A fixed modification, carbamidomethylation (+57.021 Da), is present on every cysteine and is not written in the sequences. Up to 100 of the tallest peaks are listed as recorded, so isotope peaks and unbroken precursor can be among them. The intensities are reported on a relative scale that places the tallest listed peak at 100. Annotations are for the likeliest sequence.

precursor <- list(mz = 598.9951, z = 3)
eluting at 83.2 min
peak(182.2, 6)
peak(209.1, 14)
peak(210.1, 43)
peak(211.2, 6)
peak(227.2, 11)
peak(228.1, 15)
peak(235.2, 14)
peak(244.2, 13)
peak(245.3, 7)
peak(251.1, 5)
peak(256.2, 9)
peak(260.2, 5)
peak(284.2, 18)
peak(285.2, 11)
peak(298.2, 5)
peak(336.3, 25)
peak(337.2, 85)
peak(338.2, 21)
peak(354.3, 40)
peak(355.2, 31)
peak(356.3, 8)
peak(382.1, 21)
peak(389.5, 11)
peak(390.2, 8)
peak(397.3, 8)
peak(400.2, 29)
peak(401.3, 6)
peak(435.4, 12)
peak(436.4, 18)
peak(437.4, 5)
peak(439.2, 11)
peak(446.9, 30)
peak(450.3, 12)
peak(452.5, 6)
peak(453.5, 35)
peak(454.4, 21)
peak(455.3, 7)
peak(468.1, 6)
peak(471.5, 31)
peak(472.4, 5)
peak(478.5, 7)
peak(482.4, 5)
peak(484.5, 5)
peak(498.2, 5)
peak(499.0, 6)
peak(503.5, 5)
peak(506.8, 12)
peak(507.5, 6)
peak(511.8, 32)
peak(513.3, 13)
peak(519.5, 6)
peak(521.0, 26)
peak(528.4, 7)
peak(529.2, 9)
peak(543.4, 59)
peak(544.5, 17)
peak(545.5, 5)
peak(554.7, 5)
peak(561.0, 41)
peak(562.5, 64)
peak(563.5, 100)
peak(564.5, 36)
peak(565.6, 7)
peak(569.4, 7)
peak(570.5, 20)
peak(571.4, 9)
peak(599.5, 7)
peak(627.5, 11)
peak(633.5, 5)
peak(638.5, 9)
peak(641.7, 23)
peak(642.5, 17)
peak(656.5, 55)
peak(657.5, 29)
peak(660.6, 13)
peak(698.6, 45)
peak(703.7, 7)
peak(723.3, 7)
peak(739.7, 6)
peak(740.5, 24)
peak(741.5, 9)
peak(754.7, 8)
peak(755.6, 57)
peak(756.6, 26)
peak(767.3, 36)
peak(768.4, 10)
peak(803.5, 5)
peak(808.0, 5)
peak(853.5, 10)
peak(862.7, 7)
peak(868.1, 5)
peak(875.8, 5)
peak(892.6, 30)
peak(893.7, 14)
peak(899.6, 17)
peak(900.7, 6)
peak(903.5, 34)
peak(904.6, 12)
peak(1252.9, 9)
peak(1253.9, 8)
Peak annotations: y2+ = 260.2, y4+ = 543.4, y5+ = 656.5, y6+ = 755.6, y7+ = 892.6, y7++ = 446.9, y8++ = 528.4, y11++ = 698.6, y12++ = 767.3, y13+++ = 561.0, b3+ = 400.2, b4+ = 513.3, b6+ = 740.5, b7+ = 903.5, b7++ = 452.5, b8++ = 521.0, b9++ = 570.5, b10+ = 1252.9, y5-H2O+ = 638.5, b3-H2O+ = 382.1, a2+ = 235.2, y12+++ or b8-H2O++ = 511.8, b3+ M+1 = 401.3, y4+ M+1 = 544.5, y5+ M+1 = 657.5, b6+ M+1 = 741.5, y6+ M+1 = 756.6, y7+ M+1 = 893.7, b7+ M+1 = 904.6, b10+ M+1 = 1253.9
Potential peptides:
  DFHINLYHVLPWLK (very high)
Modified residues: none; Matched intensity: 41%; Backbone bonds with an ion: 10 of 13; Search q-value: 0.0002; Residues whose order the peaks leave open: N5-L6, P11-W12, L13-K14

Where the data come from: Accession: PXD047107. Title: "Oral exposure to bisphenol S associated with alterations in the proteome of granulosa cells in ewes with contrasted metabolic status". Sample organism: Ovis aries. Conditions of this sample: strain: Ile-de-France; material: granulosa cells from preovulatory follicles; fraction: gel band 1. The proteins were cleaved with trypsin. Instrument used: LTQ Orbitrap Velos. Fragment masses are of low resolution, good to about 0.5 m/z.